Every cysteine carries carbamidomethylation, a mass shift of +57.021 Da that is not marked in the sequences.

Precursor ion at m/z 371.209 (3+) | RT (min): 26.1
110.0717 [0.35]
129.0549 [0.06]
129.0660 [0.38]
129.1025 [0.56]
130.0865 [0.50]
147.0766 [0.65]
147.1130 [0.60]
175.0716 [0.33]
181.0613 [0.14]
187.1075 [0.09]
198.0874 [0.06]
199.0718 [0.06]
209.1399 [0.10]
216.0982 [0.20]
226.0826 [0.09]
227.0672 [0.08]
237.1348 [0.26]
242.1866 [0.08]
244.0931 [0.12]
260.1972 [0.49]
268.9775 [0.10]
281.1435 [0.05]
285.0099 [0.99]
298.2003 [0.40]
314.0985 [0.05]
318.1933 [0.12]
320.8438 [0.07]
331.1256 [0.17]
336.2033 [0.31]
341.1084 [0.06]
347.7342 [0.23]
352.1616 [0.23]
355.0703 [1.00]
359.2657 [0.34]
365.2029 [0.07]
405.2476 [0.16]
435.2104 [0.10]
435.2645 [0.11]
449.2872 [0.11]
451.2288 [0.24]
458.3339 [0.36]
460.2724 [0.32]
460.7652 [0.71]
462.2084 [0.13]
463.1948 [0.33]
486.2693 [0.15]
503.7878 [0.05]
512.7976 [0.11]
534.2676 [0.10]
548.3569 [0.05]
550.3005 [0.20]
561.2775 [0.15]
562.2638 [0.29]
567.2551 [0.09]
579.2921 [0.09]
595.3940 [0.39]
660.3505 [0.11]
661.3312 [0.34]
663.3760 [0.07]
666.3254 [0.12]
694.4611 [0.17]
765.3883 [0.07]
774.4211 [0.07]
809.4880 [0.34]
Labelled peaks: y(1) = 147.11, y(2) = 260.20, y(3) = 359.27, y(4) = 458.33, y(5) = 595.39, y(5)++ = 298.20, y(6) = 694.46, y(6)++ = 347.73, y(7) = 809.49, y(7)++ = 405.25, y(9)++ = 512.80, b(2) = 175.07, y(1)-H2O = 129.10, y(1)-NH3 = 130.09, y(2)-H2O = 242.19, y(8)-H2O++ = 460.27, y(8)-NH3++ = 460.77, y(9)-H2O++ = 503.79, a(2) = 147.08, prec-H2O+++ = 365.20, internal-SQ-H2O = 198.09, internal-VH-CO = 209.14, internal-SQ = 216.10, internal-VH = 237.13, internal-QD = 244.09, internal-SQD = 331.13, internal-VHV = 336.20, internal-DVH = 352.16, internal-HVVL = 449.29, internal-DVHV = 451.23, Imm-H = 110.07
Possible peptides: {"SSQDVHVVLK": "almost certain"}
Modifications: none
Chemical formula: C48H82N14O16
Monoisotopic mass: 1110.6033 Da
Matched intensity: 60%
Bonds covered: 9 of 9
Protein match: NSFL1 cofactor p47 (NSFL1C, Q9UNZ2)
Taxon: Homo sapiens
Precursor neutral mass: 1110.605 Da
Stretches of unproven order: none

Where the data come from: The sample was obtained from Homo sapiens. Fragmented by HCD.